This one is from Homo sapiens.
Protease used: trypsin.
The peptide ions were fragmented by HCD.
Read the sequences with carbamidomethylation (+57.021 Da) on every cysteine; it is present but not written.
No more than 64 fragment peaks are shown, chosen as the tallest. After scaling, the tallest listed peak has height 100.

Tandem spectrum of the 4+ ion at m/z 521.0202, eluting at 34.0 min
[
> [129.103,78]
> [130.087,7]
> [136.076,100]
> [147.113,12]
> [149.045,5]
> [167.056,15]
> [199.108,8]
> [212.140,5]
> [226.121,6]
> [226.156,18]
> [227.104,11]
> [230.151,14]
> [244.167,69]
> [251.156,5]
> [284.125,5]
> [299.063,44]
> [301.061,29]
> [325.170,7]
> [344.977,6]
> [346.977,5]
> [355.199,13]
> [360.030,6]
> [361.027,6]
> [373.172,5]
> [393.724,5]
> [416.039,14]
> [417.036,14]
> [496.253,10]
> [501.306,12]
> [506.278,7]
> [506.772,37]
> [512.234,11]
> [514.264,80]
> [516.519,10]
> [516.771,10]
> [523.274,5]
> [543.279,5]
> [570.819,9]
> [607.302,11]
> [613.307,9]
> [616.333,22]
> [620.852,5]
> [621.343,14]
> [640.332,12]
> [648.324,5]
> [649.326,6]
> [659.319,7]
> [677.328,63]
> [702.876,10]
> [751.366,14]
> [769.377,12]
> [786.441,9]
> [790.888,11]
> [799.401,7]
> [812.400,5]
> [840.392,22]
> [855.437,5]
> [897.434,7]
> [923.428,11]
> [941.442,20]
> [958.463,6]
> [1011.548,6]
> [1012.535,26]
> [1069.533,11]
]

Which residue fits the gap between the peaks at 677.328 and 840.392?
A gap of 163.064 fits tyrosine (Y), residue mass 163.063.

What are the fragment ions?
129.10 y1-H2O | 130.09 y1-NH3 | 136.08 Imm-Y | 147.11 y1 | 199.11 internal PQ(deam)-CO | 212.14 internal TK-H2O | 226.16 y2-H2O | 227.10 internal PQ(deam) | 230.15 internal TK | 244.17 y2 | 251.16 y4++ | 284.13 internal PQ(deam)G | 355.20 y3-H2O | 373.17 internal DKE | 393.72 y7++ | 496.25 b4-H2O | 501.31 y4 | 506.77 y9++ | 512.23 internal PQ(deam)GLD | 514.26 b4 | 516.52 precursor-H2O++++ | 516.77 precursor-NH3++++ | 523.27 y13+++ | 570.82 y10++ | 613.31 b15+++ | 616.33 y5 | 621.34 y11++ | 640.33 internal PQ(deam)GLDK | 648.32 b10++ | 659.32 b5-H2O | 677.33 b5 | 702.88 y12++ | 786.44 y7 | 790.89 b13++ | 812.40 a6 | 840.39 b6 | 923.43 b7-H2O | 941.44 b7 | 1012.54 y9 | 1069.53 b8

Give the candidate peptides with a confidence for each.
ERLDYYTKPQ(deam)GLDKEPK
Estimated probability: 99%

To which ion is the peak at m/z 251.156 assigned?
m/z 251.156, ion y4++, the last 4 residues (KEPK), charge 2+.